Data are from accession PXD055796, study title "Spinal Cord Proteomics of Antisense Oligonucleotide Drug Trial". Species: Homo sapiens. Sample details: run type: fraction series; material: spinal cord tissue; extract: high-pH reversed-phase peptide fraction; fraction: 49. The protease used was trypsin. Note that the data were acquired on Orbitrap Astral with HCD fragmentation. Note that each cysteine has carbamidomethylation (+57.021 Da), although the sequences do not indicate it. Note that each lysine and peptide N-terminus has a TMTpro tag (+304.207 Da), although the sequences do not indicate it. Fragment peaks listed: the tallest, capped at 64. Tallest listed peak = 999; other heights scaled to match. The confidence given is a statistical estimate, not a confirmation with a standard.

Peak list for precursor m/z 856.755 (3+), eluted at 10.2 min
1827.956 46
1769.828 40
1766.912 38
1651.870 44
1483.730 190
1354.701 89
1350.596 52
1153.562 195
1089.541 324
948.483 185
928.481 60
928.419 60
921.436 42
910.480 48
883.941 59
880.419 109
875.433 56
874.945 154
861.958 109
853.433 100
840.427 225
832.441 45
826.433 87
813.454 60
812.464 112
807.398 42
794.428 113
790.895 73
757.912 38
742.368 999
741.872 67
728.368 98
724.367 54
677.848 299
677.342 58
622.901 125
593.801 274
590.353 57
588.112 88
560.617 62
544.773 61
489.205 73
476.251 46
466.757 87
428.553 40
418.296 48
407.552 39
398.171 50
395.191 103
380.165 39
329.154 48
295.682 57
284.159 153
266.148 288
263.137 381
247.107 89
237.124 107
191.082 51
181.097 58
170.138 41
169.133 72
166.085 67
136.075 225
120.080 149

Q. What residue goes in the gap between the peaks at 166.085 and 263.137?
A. Delta = 97.052; match: proline (P) (residue mass 97.053).

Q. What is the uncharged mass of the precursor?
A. Applying (m/z − 1.00728) × 3 yields 2567.243 Da.

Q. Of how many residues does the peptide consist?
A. The peptide is 20 residues long.

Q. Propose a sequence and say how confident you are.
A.
#1 ERPGSEEPPAEPVSFYTQPF | near certain, 99%

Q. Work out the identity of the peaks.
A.
742.368 → b11(2+)
263.137 → y2
1089.541 → b7
677.848 → b10(2+)
266.148 → int PPA
593.801 → b8(2+)
136.075 → Y immonium
840.427 → b13(2+)
1153.562 → b18(2+)
1483.730 → b11
948.483 → b15-18(2+)
874.945 → b14-18(2+)
284.159 → int PVS
120.080 → F immonium
395.191 → int EPPA
1354.701 → b10
790.895 → b12(2+)
166.085 → y1
813.454 → b5-18
883.941 → b14(2+)
295.682 → b2(2+)
590.353 → b2
875.433 → b14-17(2+)
398.171 → int SFY

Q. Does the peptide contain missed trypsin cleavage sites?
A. No.